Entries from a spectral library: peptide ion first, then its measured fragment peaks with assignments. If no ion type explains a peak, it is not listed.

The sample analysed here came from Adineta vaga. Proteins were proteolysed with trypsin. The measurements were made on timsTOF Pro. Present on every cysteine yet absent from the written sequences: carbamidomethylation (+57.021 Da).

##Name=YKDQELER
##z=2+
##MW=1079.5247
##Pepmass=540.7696
m/z 417.248: 11 <y3>
m/z 450.730: 10 <y7-NH3++>
m/z 459.237: 37 <y7++>
m/z 531.768: 5 <precursor-H2O++>
m/z 546.288: 17 <y4>
m/z 647.267: 3 <b5-NH3>
m/z 657.324: 6 <y5-NH3>
m/z 674.349: 32 <y5>
m/z 772.350: 14 <y6-NH3>
m/z 789.373: 100 <y6>
m/z 917.470: 7 <y7>
ID confidence: confident, 99%

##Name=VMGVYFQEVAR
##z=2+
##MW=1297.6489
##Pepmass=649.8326
m/z 231.117: 10 <b2>
m/z 260.144: 4 <a3>
m/z 288.137: 22 <b3>
m/z 311.141: 2 <int YF>
m/z 320.161: 5 <int GVY>
m/z 345.225: 5 <y3>
m/z 359.213: 20 <a4>
m/z 387.205: 6 <b4>
m/z 405.179: 3 <int FQE>
m/z 467.230: 5 <int GVYF>
m/z 474.268: 15 <y4>
m/z 600.301: 8 <y10++>
m/z 602.329: 51 <y5>
m/z 732.369: 3 <y6-NH3>
m/z 749.396: 65 <y6>
m/z 895.435: 3 <y7-NH3>
m/z 912.458: 100 <y7>
m/z 1011.526: 16 <y8>
m/z 1068.547: 89 <y9>
m/z 1199.587: 10 <y10>
m/z 1200.584: 10 <y10 M+1>
ID confidence: confident, 99%

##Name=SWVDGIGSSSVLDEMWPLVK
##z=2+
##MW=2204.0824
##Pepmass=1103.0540
m/z 274.116: 13 <b2>
m/z 456.318: 64 <y4>
m/z 488.212: 21 <b4>
m/z 545.243: 16 <b5>
m/z 630.328: 13 <a6>
m/z 640.310: 26 <b6-H2O>
m/z 642.397: 26 <y5>
m/z 658.321: 100 <b6>
m/z 697.334: 17 <b7-H2O>
m/z 715.345: 14 <b7>
m/z 784.363: 10 <b8-H2O>
m/z 802.377: 17 <b8>
m/z 902.487: 16 <y7>
m/z 1017.508: 25 <y8>
m/z 1057.492: 24 <b11-H2O>
m/z 1094.051: 14 <precursor-H2O++>
m/z 1130.585: 20 <y9>
ID confidence: confident, 99%